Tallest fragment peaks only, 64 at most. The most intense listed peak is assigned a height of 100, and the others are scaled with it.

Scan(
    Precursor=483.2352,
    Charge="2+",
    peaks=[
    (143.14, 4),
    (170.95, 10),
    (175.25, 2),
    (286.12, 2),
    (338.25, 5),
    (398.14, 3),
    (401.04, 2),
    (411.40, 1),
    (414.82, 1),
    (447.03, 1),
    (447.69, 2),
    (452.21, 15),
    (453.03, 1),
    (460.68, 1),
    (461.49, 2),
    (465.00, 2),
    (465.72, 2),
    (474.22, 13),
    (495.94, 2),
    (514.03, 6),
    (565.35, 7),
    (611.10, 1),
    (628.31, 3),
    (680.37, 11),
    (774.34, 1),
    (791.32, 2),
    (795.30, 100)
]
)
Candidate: AVDDLNYR (confidence 0.99)
Elemental formula: C41H64N12O15
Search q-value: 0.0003
Neutral mass: 964.456 Da
Order not fixed by the main ion series: A1-V2
Annotation:
338.25 y(2)
452.21 y(3)
565.35 y(4)
680.37 y(5)
795.30 y(6)
398.14 y(6)++
170.95 b(2)
401.04 b(4)
514.03 b(5)
628.31 b(6)
791.32 b(7)
143.14 a(2)
474.22 parent-H2O++
453.03 y(3) 13C

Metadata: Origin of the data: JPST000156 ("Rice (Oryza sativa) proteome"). Species sampled: Oryza sativa. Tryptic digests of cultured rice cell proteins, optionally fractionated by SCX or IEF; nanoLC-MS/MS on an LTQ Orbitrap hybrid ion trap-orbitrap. Sample details: material: undifferentiated cultured cells; extract: tryptic digest; fraction: IEF fraction 1. Protein digestion was performed with trypsin. Which instrument? LTQ Orbitrap. The fragment scans are low resolution (about ±0.5 m/z).